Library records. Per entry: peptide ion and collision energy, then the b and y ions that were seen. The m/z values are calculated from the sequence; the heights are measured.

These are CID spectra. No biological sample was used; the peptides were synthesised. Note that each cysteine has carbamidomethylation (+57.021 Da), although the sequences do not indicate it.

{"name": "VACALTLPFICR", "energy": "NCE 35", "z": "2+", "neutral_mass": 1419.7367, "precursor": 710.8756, "peak_list": [[331.14,11,"b3"],[335.15,35,"y2"],[402.18,27,"b4"],[403.22,7,"y6^2+"],[448.23,26,"y3"],[515.26,135,"b5"],[595.30,27,"y4"],[616.31,97,"b6"],[625.82,109,"y10^2+"],[661.34,32,"y11^2+"],[692.35,999,"y5"],[729.40,171,"b7"],[805.44,200,"y6"],[826.45,23,"b8"],[906.49,278,"y7"],[973.52,20,"b9"],[1019.57,107,"y8"],[1086.60,31,"b10"],[1090.61,61,"y9"],[1246.63,15,"b11"],[1250.64,2,"y10"],[1321.68,1,"y11"]]}

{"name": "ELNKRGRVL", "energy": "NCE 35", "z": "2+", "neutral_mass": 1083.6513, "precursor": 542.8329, "peak_list": [[231.17,15,"y2"],[243.13,20,"b2"],[243.14,20,"b4^2+"],[300.70,27,"y5^2+"],[349.70,11,"b6^2+"],[357.18,26,"b3"],[364.75,70,"y6^2+"],[387.27,21,"y3"],[421.77,101,"y7^2+"],[427.75,301,"b7^2+"],[444.29,179,"y4"],[477.29,384,"b8^2+"],[478.31,999,"y8^2+"],[485.27,9,"b4"],[600.39,24,"y5"],[641.37,27,"b5"],[698.39,18,"b6"],[728.49,1,"y6"],[842.53,6,"y7"],[854.50,5,"b7"],[955.62,3,"y8"]]}

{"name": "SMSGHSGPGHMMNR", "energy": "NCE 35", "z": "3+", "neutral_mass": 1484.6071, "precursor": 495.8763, "peak_list": [[145.08,1,"y2^2+"],[175.12,5,"y1"],[210.60,1,"y3^2+"],[219.08,42,"b2"],[276.13,2,"y4^2+"],[289.16,8,"y2"],[294.12,2,"b6^2+"],[306.11,10,"b3"],[344.65,48,"y5^2+"],[363.13,2,"b4"],[371.15,1,"b8^2+"],[373.17,3,"y6^2+"],[420.20,74,"y3"],[421.69,63,"y7^2+"],[450.20,64,"y8^2+"],[468.19,117,"b10^2+"],[493.72,1,"y9^2+"],[500.19,2,"b5"],[533.71,43,"b11^2+"],[551.24,133,"y4"],[562.25,91,"y10^2+"],[587.22,11,"b6"],[590.76,136,"y11^2+"],[599.23,6,"b12^2+"],[634.27,999,"y12^2+"],[644.25,6,"b7"],[656.26,11,"b13^2+"],[688.30,14,"y5"],[699.79,23,"y13^2+"],[741.30,1,"b8"],[745.32,11,"y6"],[798.32,19,"b9"],[842.38,12,"y7"],[899.40,16,"y8"],[935.38,3,"b10"],[986.43,18,"y9"]]}

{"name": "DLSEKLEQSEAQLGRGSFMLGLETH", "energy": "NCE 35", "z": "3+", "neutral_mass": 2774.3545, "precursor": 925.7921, "peak_list": [[257.12,2,"y2"],[287.15,5,"b5^2+"],[316.15,25,"b3"],[335.18,10,"y6^2+"],[386.17,67,"y3"],[408.21,5,"b7^2+"],[445.19,34,"b4"],[472.24,66,"b8^2+"],[474.24,14,"y8^2+"],[499.25,57,"y4"],[546.26,18,"y10^2+"],[556.27,197,"y5"],[573.29,54,"b5"],[580.28,14,"b10^2+"],[624.31,45,"y11^2+"],[652.82,42,"y12^2+"],[669.36,184,"y6"],[686.37,227,"b6"],[709.37,119,"y13^2+"],[736.37,22,"b13^2+"],[764.88,362,"b14^2+"],[773.40,69,"y14^2+"],[800.40,147,"y7"],[808.91,292,"y15^2+"],[815.41,231,"b7"],[842.93,97,"b15^2+"],[871.44,62,"b16^2+"],[873.44,137,"y16^2+"],[916.95,110,"y17^2+"],[943.47,48,"b8"],[947.47,75,"y8"],[980.98,114,"y18^2+"],[988.49,105,"b18^2+"],[1030.51,38,"b9"],[1034.50,34,"y9"],[1045.50,700,"y19^2+"],[1054.01,156,"b19^2+"],[1091.52,78,"y10"],[1102.04,999,"y20^2+"],[1110.55,212,"b20^2+"],[1139.06,229,"b21^2+"],[1159.55,84,"b10"],[1166.09,92,"y21^2+"],[1195.60,107,"b22^2+"],[1230.58,133,"b11"],[1230.61,133,"y22^2+"],[1247.62,42,"y11"],[1260.13,126,"b23^2+"],[1274.13,47,"y23^2+"],[1304.64,121,"y12"],[1330.67,21,"y24^2+"],[1358.64,38,"b12"],[1417.73,37,"y13"],[1471.73,45,"b13"],[1528.75,13,"b14"],[1545.78,9,"y14"],[1616.82,3,"y15"],[1684.85,7,"b15"],[1741.87,2,"b16"],[1745.86,4,"y16"],[1828.90,1,"b17"],[1832.90,5,"y17"],[1975.97,3,"b18"]]}

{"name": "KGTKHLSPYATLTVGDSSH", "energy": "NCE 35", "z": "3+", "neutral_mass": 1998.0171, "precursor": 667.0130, "peak_list": [[208.14,1,"b4^2+"],[223.09,2,"y4^2+"],[243.11,11,"y2"],[287.17,5,"b3"],[301.13,4,"y6^2+"],[330.14,66,"y3"],[333.21,6,"b6^2+"],[351.66,5,"y7^2+"],[408.20,8,"y8^2+"],[415.27,60,"b4"],[425.25,15,"b8^2+"],[445.17,66,"y4"],[458.72,6,"y9^2+"],[494.24,9,"y10^2+"],[502.19,506,"y5"],[506.78,128,"b9^2+"],[542.30,177,"b10^2+"],[552.33,12,"b5"],[575.77,17,"y11^2+"],[592.82,289,"b11^2+"],[601.26,328,"y6"],[624.30,115,"y12^2+"],[649.37,999,"b12^2+"],[699.89,435,"b13^2+"],[702.31,671,"y7"],[724.36,6,"y14^2+"],[749.42,585,"b14^2+"],[752.44,163,"b7"],[777.94,159,"b15^2+"],[792.89,52,"y15^2+"],[815.39,154,"y8"],[835.45,88,"b16^2+"],[849.49,5,"b8"],[856.93,6,"y16^2+"],[878.97,10,"b17^2+"],[907.46,4,"y17^2+"],[916.44,149,"y9"],[922.48,73,"b18^2+"],[935.97,75,"y18^2+"],[987.47,69,"y10"],[1012.56,17,"b9"],[1083.59,37,"b10"],[1150.54,13,"y11"],[1184.64,13,"b11"],[1247.59,14,"y12"],[1297.73,6,"b12"],[1334.62,9,"y13"],[1398.77,1,"b13"],[1447.71,1,"y14"],[1584.77,1,"y15"]]}

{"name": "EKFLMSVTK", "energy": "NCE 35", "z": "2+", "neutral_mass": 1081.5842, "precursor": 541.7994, "peak_list": [[248.16,63,"y2"],[258.14,48,"b2"],[283.15,1,"y5^2+"],[325.17,3,"b5^2+"],[347.23,43,"y3"],[405.21,134,"b3"],[413.23,24,"y7^2+"],[418.22,6,"b7^2+"],[434.26,325,"y4"],[468.75,16,"b8^2+"],[477.28,234,"y8^2+"],[518.30,70,"b4"],[565.30,419,"y5"],[649.34,32,"b5"],[678.39,392,"y6"],[736.37,4,"b6"],[825.45,999,"y7"],[835.44,23,"b7"],[936.49,50,"b8"],[953.55,8,"y8"]]}

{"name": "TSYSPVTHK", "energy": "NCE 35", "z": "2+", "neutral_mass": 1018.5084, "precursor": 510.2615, "peak_list": [[147.11,28,"y1"],[189.09,227,"b2"],[284.17,62,"y2"],[291.17,101,"y5^2+"],[352.15,104,"b3"],[385.22,211,"y3"],[416.22,768,"y7^2+"],[437.21,137,"b8^2+"],[439.18,221,"b4"],[459.74,359,"y8^2+"],[484.29,80,"y4"],[536.24,55,"b5"],[581.34,913,"y5"],[635.30,49,"b6"],[668.37,999,"y6"],[736.35,46,"b7"],[831.44,863,"y7"],[873.41,208,"b8"],[918.47,136,"y8"]]}

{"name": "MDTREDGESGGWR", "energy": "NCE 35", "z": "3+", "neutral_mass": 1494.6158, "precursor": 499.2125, "peak_list": [[175.12,27,"y1"],[181.10,7,"y2^2+"],[209.61,3,"y3^2+"],[238.12,16,"y4^2+"],[247.07,105,"b2"],[281.64,221,"y5^2+"],[317.14,8,"b5^2+"],[346.16,8,"y6^2+"],[348.12,16,"b3"],[361.20,44,"y2"],[374.65,61,"b6^2+"],[374.67,61,"y7^2+"],[403.16,34,"b7^2+"],[418.22,197,"y3"],[432.19,10,"y8^2+"],[467.68,350,"b8^2+"],[475.24,451,"y4"],[504.22,9,"b4"],[511.20,141,"b9^2+"],[539.71,63,"b10^2+"],[562.27,578,"y5"],[568.22,26,"b11^2+"],[574.76,33,"y10^2+"],[625.28,578,"y11^2+"],[633.27,24,"b5"],[661.26,9,"b12^2+"],[682.79,999,"y12^2+"],[691.32,32,"y6"],[748.29,102,"b6"],[748.34,102,"y7"],[805.31,43,"b7"],[863.36,5,"y8"],[934.36,120,"b8"],[992.41,1,"y9"],[1021.39,4,"b9"],[1078.41,1,"b10"],[1135.43,1,"b11"]]}

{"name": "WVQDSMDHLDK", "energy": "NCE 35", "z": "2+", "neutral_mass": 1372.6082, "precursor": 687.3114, "peak_list": [[262.14,68,"y2"],[286.15,217,"b2"],[314.16,15,"y5^2+"],[375.22,79,"y3"],[414.21,110,"b3"],[423.19,3,"y7^2+"],[500.20,21,"b8^2+"],[512.28,226,"y4"],[529.24,158,"b4"],[544.74,361,"y9^2+"],[594.27,270,"y10^2+"],[614.26,43,"b10^2+"],[616.27,62,"b5"],[627.31,146,"y5"],[747.31,46,"b6"],[758.35,148,"y6"],[845.38,420,"y7"],[862.34,99,"b7"],[960.41,619,"y8"],[999.40,100,"b8"],[1088.47,999,"y9"],[1112.48,154,"b9"],[1187.54,100,"y10"],[1227.51,177,"b10"]]}

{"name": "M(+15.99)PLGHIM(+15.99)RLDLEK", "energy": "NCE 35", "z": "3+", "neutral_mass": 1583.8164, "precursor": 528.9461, "peak_list": [[195.12,15,"y3^2+"],[245.10,126,"b2"],[276.16,82,"y2"],[276.63,82,"b5^2+"],[309.18,7,"y5^2+"],[333.18,23,"b6^2+"],[358.18,148,"b3"],[387.23,43,"y6^2+"],[389.24,233,"y3"],[415.20,86,"b4"],[460.75,68,"y7^2+"],[484.74,49,"b8^2+"],[504.27,82,"y4"],[517.29,695,"y8^2+"],[541.29,42,"b9^2+"],[552.26,75,"b5"],[585.82,101,"y9^2+"],[598.80,218,"b10^2+"],[614.33,693,"y10^2+"],[617.35,58,"y5"],[655.34,165,"b11^2+"],[665.34,135,"b6"],[670.87,874,"y11^2+"],[719.40,999,"y12^2+"],[719.86,999,"b12^2+"],[773.45,9,"y6"],[812.38,22,"b7"],[920.49,9,"y7"],[1033.57,3,"y8"],[1081.56,24,"b9"],[1170.63,1,"y9"],[1227.65,2,"y10"]]}